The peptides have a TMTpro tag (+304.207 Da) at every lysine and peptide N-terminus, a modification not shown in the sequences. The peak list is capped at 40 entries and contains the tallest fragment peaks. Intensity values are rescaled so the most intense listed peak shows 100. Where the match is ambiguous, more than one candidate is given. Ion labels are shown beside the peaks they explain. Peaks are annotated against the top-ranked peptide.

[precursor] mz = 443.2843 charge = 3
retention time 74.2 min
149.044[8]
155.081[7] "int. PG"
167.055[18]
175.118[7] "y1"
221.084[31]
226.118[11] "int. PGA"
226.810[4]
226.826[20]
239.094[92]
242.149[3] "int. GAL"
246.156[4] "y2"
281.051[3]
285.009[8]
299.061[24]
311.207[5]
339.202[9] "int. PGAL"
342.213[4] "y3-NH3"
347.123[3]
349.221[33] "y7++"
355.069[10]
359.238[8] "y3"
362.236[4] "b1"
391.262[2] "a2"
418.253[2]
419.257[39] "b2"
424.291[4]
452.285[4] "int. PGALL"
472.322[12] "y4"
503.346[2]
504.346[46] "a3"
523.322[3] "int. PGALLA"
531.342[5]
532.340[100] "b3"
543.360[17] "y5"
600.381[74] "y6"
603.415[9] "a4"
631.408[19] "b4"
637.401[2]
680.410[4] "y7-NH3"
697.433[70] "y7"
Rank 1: GGLVPGALLAR 99%
Modified residues: only the fixed ones | Chemical formula: C54[13C]7H107N15[15N]2O15 | Calculated monoisotopic mass: 1326.8308 Da | Error: +0.2 ppm | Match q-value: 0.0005

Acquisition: Digestion of the proteins employed trypsin. Spectrometer: Orbitrap Fusion Lumos.